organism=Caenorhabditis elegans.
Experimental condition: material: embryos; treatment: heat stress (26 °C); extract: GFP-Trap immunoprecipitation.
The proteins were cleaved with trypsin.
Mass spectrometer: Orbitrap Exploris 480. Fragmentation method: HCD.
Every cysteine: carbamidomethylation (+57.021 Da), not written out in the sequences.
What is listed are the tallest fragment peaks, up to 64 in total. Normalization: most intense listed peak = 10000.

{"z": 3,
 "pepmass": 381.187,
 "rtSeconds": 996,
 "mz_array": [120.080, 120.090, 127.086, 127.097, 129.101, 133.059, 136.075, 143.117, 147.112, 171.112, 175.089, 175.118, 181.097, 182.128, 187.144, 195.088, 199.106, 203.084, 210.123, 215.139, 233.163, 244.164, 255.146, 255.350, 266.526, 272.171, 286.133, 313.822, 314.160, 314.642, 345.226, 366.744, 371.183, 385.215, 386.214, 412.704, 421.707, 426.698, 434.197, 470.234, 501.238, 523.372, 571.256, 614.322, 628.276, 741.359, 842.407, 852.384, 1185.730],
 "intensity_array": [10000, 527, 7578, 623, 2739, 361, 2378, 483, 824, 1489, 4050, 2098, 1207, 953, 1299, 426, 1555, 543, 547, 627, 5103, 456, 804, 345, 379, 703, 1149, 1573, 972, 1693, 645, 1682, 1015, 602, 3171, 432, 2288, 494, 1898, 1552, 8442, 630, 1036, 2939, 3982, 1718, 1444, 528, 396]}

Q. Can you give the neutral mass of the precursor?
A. A neutral mass of 1140.539 Da follows from (m/z − 1.00728) × 3.

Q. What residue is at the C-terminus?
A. It is arginine (R).

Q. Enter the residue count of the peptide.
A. A total of 11 residues.

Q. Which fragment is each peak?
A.
175.12 → y1
434.20 → y4
571.26 → y5
286.13 → y5^2+
628.28 → y6
314.64 → y6^2+
741.36 → y7
371.18 → y7^2+
842.41 → y8
421.71 → y8^2+
470.23 → y9^2+
203.08 → b2
426.70 → b9^2+
412.70 → y8-H2O^2+
175.09 → a2

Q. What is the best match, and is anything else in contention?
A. AMPTIGHGSDR
How sure: 99%

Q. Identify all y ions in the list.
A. y1, y4, y5, y6, y7, y8 and y9.

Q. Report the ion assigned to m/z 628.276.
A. The peak at m/z 628.276 is assigned to y6, which represents the last 6 residues (GHGSDR), charge 1+.

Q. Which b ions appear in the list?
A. b2 and b9.

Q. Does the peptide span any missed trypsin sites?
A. It has none.